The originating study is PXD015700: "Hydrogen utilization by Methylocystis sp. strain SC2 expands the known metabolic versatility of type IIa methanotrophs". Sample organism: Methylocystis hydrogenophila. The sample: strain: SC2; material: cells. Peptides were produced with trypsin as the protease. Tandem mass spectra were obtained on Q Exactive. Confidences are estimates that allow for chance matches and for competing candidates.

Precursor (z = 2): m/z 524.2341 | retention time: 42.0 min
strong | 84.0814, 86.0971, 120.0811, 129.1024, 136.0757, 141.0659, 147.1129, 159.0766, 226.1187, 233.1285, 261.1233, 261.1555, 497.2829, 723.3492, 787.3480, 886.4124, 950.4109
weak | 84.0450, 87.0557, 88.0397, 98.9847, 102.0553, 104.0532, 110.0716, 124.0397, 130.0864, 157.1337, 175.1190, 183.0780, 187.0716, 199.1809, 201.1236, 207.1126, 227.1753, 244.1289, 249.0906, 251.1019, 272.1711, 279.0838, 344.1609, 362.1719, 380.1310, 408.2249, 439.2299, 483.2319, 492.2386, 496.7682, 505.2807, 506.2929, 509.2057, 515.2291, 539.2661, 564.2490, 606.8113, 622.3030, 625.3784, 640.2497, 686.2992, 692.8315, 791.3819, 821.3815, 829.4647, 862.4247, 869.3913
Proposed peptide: PYTM[Oxidation]MFNK
Confidence: near certain
Theoretical neutral mass: 1046.4565 Da | Precursor error: -2.7 ppm | Share of listed intensity explained: 66% | Cleavages seen: 7 of 7 | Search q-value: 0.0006 | Precursor neutral mass: 1046.454 Da
Matched peaks: 84.0814 -> imm K-NH3 | 87.0557 -> imm N | 104.0532 -> imm M | 120.0811 -> imm F | 129.1024 -> y1-H2O | 130.0864 -> y1-NH3 | 136.0757 -> imm Y | 147.1129 -> y1 | 233.1285 -> a2 | 244.1289 -> y2-NH3 | 249.0906 -> internal TM[Oxidation] | 261.1233 -> b2 | 261.1555 -> y2 | 279.0838 -> internal M[Oxidation]M | 344.1609 -> b3-H2O | 362.1719 -> b3 | 380.1310 -> internal TM[Oxidation]M | 408.2249 -> y3 | 492.2386 -> precursor-CH4SO 2+ | 509.2057 -> b4 | 515.2291 -> precursor-H2O 2+ | 539.2661 -> y4 | 622.3030 -> y5-CH4SO | 640.2497 -> b5 | 686.2992 -> y5 | 723.3492 -> y6-CH4SO | 787.3480 -> y6 | 886.4124 -> y7-CH4SO | 950.4109 -> y7